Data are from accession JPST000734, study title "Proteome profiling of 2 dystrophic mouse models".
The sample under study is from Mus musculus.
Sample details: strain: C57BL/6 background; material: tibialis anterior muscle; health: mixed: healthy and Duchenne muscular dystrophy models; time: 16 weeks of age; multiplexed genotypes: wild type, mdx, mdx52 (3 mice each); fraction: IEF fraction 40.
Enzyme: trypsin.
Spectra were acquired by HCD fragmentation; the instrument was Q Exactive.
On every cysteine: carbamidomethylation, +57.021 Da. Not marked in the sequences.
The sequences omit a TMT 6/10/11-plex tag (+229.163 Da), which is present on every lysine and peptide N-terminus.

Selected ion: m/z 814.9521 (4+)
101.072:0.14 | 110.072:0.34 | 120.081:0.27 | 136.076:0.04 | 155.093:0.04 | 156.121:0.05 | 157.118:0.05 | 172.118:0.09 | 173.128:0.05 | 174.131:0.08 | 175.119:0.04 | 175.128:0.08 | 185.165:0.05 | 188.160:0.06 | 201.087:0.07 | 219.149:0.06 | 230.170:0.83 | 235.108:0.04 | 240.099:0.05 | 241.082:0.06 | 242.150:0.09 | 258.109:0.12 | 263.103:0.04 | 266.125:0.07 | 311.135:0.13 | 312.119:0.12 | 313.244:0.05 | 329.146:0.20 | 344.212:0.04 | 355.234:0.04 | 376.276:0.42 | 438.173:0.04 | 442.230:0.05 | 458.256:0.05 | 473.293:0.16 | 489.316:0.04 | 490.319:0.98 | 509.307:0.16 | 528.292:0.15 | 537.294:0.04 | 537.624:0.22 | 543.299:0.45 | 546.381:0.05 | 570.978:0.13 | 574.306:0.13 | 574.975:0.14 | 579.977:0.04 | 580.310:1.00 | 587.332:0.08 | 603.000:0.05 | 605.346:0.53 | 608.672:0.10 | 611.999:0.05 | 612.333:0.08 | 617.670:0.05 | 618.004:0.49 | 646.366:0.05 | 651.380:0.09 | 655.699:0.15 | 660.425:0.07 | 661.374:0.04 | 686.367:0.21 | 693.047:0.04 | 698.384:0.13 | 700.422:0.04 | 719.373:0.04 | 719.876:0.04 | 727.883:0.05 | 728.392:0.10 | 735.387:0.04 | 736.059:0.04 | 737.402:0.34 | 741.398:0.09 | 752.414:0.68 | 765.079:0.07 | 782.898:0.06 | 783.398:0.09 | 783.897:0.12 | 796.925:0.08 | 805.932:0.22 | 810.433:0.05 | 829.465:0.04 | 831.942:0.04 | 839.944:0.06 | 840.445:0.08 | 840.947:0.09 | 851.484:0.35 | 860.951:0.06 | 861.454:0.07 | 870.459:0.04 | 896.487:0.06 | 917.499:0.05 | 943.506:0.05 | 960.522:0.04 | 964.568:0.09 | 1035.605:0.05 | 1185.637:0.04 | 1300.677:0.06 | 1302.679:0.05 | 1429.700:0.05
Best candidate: not identified
Neutral mass: 3255.779 Da